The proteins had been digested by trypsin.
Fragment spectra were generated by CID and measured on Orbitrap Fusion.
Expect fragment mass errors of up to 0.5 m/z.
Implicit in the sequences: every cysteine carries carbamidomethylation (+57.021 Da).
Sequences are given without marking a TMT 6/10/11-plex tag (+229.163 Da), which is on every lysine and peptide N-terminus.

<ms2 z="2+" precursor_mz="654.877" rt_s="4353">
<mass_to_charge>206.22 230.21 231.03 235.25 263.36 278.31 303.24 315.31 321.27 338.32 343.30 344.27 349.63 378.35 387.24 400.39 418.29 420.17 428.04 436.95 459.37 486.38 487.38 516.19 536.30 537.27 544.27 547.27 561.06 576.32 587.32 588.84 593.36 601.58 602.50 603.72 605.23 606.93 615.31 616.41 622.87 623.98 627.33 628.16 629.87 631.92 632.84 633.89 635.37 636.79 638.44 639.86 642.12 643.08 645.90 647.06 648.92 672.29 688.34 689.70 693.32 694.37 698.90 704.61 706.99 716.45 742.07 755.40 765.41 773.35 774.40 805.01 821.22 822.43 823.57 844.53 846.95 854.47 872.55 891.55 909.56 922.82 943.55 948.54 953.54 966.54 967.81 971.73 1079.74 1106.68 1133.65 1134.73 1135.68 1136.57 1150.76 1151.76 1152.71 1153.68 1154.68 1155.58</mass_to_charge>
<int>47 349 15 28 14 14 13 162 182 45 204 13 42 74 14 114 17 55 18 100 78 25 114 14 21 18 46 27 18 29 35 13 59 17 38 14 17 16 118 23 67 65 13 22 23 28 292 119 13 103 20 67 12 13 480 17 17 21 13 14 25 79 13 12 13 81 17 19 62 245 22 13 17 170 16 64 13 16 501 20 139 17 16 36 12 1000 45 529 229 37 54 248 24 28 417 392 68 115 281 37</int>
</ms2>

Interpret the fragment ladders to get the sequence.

Precursor m/z 654.877 at 2+ works out to 1307.739 Da neutral mass.

y series, reading in from the C-terminus, initial value water plus a proton (19.018):
y2 338.32: +319.30 = possibly R + Y (order not shown)
y4 536.30: +197.98 = possibly P + T, or V + V (order not shown)
y5 593.36: +57.06 = G
y6 694.37: +101.01 = T
y7 765.41: +71.04 = A
y8 822.43: +57.02 = G
y9 909.56: +87.13 = S
y10 966.54: +56.98 = G
Delta mass, final y ion to intact peptide (MH+): 342.21 = L/I with the terminal +229.16

b ladder as read from the N-terminus, with a proton (1.007) as the base:
b1 343.30: +342.29 = L/I with the terminal +229.16
b2 400.39: +57.09 = G
b3 487.38: +86.99 = S
b4 544.27: +56.89 = G
b5 615.31: +71.04 = A
b6 716.45: +101.14 = T
b7 773.35: +56.90 = G
b8 872.55: +99.20 = V
b9 971.73: +99.18 = V
b10 1134.73: +163.00 = Y
Final b -> MH+ less water: 156.01 = R

IGSGATGVVYR is the matched peptide, and its calculated mass is 1307.740 Da. The ladders do not distinguish L from I.

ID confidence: high
Identified fragments: 315.31: a1 | 321.27: y2-NH3 | 338.32: y2 | 343.30: b1 | 400.39: b2 | 420.17: y3-NH3 | 459.37: a3 | 487.38: b3 | 536.30: y4 | 544.27: b4 | 576.32: y5-NH3 | 593.36: y5 | 615.31: b5 | 616.41: b5 isotope | 645.90: parent-H2O(2+) | 694.37: y6 | 716.45: b6 | 765.41: y7 | 773.35: b7 | 774.40: b7 isotope | 822.43: y8 | 823.57: y8 isotope | 844.53: a8 | 872.55: b8 | 891.55: y9-H2O | 909.56: y9 | 948.54: y10-H2O | 966.54: y10 | 971.73: b9 | 1106.68: a10 | 1134.73: b10 | 1135.68: b10 isotope